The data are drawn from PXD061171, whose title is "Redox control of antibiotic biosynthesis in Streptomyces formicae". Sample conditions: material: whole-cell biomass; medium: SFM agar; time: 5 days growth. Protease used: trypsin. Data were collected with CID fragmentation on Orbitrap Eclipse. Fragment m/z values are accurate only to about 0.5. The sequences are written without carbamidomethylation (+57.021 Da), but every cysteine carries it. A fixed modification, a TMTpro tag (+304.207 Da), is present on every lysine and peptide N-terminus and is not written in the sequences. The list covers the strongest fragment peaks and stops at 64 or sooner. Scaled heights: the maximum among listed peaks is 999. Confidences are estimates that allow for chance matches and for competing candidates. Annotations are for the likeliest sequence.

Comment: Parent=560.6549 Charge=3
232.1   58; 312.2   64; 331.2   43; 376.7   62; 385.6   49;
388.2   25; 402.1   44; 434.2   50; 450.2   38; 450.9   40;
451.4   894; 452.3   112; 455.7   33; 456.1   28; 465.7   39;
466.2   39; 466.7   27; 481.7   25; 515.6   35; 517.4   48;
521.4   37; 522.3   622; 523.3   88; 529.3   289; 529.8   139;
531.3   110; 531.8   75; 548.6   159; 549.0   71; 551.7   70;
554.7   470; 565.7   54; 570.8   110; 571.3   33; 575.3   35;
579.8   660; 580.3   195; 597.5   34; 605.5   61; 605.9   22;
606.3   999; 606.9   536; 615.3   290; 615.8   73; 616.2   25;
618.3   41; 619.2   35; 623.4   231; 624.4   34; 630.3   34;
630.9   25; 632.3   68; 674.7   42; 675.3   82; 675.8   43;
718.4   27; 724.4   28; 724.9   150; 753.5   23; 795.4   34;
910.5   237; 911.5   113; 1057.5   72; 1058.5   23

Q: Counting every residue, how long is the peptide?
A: Residue count: 9.

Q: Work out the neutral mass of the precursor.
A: 1678.943 Da, from (m/z − 1.00728) × 3.

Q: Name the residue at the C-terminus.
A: K, that is, lysine.

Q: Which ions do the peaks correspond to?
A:
  451.4 y1 +K
  522.3 y2 +A
  623.4 y3 +T
  312.2 y3++
  517.4 b2 +LV
  632.3 b3 +D
  795.4 b4 +Y
  910.5 b5 +D
  1057.5 b6 +F
  529.3 b6++
  579.8 b7++ +T
  615.3 b8++ +A
  605.5 y3-H2O
  753.5 y4-NH3
  570.8 b7-H2O++
  606.3 b8-H2O++ or y3-NH3
  554.7 prec-H2O+++
  452.3 y1 13C
  523.3 y2 13C
  624.4 y3 13C
  911.5 b5 13C
  1058.5 b6 13C

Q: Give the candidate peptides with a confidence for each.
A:
  LVDYDFTAK 99%